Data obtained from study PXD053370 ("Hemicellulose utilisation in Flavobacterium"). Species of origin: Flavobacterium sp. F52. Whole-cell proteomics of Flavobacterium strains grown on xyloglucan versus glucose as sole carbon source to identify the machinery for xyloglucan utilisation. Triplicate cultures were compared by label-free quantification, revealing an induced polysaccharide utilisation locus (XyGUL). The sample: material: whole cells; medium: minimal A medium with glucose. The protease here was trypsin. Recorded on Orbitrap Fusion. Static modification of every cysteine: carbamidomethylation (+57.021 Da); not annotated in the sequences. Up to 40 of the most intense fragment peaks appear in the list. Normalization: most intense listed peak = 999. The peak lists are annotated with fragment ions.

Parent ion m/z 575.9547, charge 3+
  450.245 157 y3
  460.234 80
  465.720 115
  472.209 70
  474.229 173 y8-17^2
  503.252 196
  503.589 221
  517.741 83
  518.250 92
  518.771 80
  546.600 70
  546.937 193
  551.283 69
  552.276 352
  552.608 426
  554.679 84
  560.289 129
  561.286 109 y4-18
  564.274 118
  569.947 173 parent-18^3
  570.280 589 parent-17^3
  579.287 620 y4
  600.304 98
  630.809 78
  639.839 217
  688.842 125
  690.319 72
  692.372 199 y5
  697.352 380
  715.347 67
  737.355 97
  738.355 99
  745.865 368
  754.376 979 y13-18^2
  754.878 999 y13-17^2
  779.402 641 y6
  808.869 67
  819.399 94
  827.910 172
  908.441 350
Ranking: {"EAVYVAENASLEM(ox)KR": "90%"}
Monoisotopic mass: 1724.8403 Da
Precursor mass error: +1.1 ppm
Bond coverage: 4 of 14
Measured neutral mass: 1724.842 Da
Order not shown by the fragments: E1-A9, M13-R15